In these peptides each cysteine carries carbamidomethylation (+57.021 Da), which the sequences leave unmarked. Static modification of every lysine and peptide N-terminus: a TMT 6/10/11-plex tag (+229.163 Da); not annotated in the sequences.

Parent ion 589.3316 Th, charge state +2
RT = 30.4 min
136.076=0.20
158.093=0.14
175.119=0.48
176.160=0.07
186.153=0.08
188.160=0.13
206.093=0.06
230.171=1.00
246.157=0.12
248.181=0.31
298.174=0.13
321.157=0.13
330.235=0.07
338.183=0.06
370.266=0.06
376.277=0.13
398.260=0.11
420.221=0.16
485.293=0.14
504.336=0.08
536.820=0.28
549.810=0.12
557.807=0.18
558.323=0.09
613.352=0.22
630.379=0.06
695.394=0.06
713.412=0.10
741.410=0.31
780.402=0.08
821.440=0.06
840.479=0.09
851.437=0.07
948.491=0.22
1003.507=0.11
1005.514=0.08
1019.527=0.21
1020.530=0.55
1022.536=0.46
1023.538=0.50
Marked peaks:
230.171  tag ion
175.119  y1
741.410  b5
613.352  b4
136.076  Y immonium
420.221  y3-NH3
158.093  y1-NH3
485.293  b3
321.157  y2-NH3
398.260  b2
713.412  a5
840.479  b6
780.402  y6
851.437  y7
338.183  y2
370.266  a2
Best hit: PASQQVYR
Confidence in the match: 99%
Competing matches: none in contention
Explained intensity: 45%; Measured neutral mass: 1176.649 Da

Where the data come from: The analysed material came from Mus musculus. Recorded for this sample: material: spinal cord, Triton X-100 insoluble fraction; extract: 0.5% Triton X-100 insoluble fraction. Proteolysis: trypsin. Note that the instrument was Orbitrap Fusion Lumos.